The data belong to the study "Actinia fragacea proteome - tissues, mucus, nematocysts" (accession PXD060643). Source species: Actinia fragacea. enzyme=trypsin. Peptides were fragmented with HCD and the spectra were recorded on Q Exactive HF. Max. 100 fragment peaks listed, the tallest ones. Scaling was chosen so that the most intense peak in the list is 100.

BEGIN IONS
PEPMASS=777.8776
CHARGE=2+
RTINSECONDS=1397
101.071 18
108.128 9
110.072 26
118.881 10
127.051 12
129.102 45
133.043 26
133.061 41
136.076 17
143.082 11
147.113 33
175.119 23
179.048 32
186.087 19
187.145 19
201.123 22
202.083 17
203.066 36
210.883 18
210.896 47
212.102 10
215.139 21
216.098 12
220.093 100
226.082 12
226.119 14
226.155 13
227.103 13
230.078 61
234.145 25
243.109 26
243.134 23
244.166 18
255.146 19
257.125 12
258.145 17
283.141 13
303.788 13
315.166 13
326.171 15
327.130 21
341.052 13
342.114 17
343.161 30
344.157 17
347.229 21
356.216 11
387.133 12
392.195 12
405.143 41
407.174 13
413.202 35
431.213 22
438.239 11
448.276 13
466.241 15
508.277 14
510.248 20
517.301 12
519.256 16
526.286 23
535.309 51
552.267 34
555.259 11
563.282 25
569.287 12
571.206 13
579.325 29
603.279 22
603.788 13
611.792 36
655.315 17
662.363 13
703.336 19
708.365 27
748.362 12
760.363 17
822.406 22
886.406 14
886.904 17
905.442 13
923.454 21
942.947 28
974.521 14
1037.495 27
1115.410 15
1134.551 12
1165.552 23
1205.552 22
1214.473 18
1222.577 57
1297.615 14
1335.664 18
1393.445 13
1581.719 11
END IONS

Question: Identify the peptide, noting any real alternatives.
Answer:
1. TINHLENTNQGLSN [very high]

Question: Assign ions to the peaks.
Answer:
220.093 y2
1222.577 b11
133.061 y1
203.066 y2-NH3
611.792 b11 2+
579.325 b5
708.365 b6
1037.495 b9
110.072 Imm-H
1165.552 b10
603.279 b11-NH3 2+
822.406 b7
1205.552 b11-NH3
923.454 b8
215.139 b2
510.248 b9-H2O 2+
187.145 a2
703.336 b13-NH3 2+
1335.664 b12
101.071 Imm-Q
202.083 y2-H2O
344.157 int. TNQ
258.145 int. GLS
519.256 b9 2+
466.241 b4
905.442 b8-H2O
315.166 y3-H2O

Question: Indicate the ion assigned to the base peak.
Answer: m/z: 220.093 | Ion: y2 | Description: the last 2 residues (SN), charge 1+

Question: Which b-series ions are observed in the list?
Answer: b2, b4, b5, b6, b7, b8, b9, b10, b11 and b12.

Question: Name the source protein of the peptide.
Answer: Major antigen-like (LOC116302485, A0A6P8ILG1, Actinia tenebrosa), residues 2460 to 2473.